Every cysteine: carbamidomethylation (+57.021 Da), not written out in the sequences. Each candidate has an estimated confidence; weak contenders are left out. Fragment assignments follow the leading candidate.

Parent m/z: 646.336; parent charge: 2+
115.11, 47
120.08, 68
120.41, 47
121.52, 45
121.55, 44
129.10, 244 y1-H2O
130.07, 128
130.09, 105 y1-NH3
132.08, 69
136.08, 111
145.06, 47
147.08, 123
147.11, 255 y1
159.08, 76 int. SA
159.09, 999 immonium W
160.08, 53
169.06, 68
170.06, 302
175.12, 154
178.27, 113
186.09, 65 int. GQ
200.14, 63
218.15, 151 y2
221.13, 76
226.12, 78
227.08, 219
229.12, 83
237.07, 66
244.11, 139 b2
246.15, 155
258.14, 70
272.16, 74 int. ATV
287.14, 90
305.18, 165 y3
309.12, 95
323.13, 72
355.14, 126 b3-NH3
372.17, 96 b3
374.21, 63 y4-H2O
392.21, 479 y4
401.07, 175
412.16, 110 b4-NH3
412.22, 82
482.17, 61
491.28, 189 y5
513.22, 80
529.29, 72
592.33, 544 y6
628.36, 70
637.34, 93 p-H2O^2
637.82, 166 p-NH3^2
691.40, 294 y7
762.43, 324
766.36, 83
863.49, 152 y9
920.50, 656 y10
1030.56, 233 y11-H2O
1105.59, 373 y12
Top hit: WGQGATVTVSSAK
Assignment confidence: near certain, 98%
Competing matches: none in contention
Mods: none
Chemical formula: C56H90N16O19
Calculated mass: 1290.6568 Da
Matched intensity: 63%
Source protein: Ighg protein (Ighg, Q8R3H6)
Location: 128-140
Species: Mus musculus
Precursor neutral mass: 1290.657 Da
Order not fixed by the main ion series: A5-T6

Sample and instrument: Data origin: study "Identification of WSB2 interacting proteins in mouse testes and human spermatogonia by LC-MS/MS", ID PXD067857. The study covers Homo sapiens and Mus musculus. The sample: material: testis lysate; treatment: control IgG pull-down. Enzymatic digestion was performed using trypsin. Acquisition was done on Orbitrap Fusion Lumos. Peaks come from MaxQuant's processed lists, in which most multiply charged fragments are given as 1+.